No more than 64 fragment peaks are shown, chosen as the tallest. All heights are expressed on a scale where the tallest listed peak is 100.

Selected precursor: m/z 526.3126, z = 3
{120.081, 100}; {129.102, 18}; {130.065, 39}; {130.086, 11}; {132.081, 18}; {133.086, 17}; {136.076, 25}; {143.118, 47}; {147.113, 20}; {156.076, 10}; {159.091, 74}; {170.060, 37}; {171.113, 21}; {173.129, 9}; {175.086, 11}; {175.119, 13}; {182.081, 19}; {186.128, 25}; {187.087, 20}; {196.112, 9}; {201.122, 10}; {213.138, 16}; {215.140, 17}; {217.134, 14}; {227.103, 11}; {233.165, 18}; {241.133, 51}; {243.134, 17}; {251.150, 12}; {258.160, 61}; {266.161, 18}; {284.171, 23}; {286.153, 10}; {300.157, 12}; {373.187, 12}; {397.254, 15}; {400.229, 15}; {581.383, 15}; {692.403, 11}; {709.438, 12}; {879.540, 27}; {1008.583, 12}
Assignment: WVGILEGLQAILHK
How sure: 99%
Modifications: none; Formula: C75H121N19O18; Calculated monoisotopic mass: 1575.9137 Da; Matched intensity: 36%; Bonds covered: 8 of 13; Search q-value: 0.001; From protein: Serine/threonine-protein kinase MRCK beta (Cdc42bpb, Q7TT50); Taxon: Mus musculus; Observed mass: 1575.916 Da; Order taken from the database: W1-V2, G3-L5, G7-L8, A10-I11
Assigned peaks: 129.102 [y1-H2O], 130.086 [y1-NH3], 147.113 [y1], 159.091 [W immonium], 258.160 [a2], 266.161 [y2-H2O], 284.171 [y2], 286.153 [b2], 300.157 [internal-LEG], 397.254 [y3], 581.383 [y5], 692.403 [y6-NH3], 709.438 [y6], 879.540 [y8], 1008.583 [y9]

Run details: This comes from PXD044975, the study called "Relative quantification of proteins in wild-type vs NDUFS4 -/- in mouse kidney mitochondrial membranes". This sample is of Mus musculus origin. The protease used was trypsin. The fragmentation method was HCD, and the measurements were made on Q Exactive HF.